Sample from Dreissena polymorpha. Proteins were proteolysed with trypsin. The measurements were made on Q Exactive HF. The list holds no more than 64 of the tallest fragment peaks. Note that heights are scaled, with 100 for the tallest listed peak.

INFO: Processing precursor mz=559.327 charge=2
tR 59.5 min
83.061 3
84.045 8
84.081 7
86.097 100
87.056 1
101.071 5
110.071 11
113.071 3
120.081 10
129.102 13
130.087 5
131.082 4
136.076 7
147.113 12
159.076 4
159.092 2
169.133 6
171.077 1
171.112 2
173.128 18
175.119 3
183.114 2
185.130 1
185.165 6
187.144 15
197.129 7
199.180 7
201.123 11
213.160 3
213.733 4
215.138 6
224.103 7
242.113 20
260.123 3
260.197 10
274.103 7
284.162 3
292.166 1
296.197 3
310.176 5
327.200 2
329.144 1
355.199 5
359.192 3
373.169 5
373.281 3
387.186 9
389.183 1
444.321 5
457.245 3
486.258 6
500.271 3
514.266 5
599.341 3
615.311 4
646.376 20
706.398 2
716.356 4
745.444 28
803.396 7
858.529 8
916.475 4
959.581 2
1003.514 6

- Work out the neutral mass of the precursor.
  Result 1116.639 Da; calc: (m/z − 1.00728) × 2.

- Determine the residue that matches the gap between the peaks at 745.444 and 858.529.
  Taking the difference yields 113.085, in agreement with leucine or isoleucine (L/I), residue mass 113.084.

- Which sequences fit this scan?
  ASTLVSDAILK
Chance of being right: 0.99
Also possible: none found

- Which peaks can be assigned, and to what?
  84.081 Imm-K-NH3; 86.097 Imm-L/I; 129.102 y1-H2O; 130.087 y1-NH3; 131.082 a2; 147.113 y1; 159.076 b2; 185.130 internal AI; 185.165 internal LV-CO; 187.144 internal TL-CO; 197.129 internal TL-H2O; 213.160 internal LV; 215.138 internal TL; 242.113 b3-H2O; 260.123 b3; 260.197 y2; 274.103 internal SDA; 355.199 b4-H2O; 373.169 internal VSDA; 373.281 y3; 387.186 internal SDAI; 444.321 y4; 646.376 y6; 745.444 y7; 858.529 y8; 959.581 y9

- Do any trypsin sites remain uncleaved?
  Missed sites: 0.

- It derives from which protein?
  C1q domain-containing protein (DPMN_133726, A0A9D4FYG7), residues 127 to 137.

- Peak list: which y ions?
  y1, y2, y3, y4, y6, y7, y8 and y9.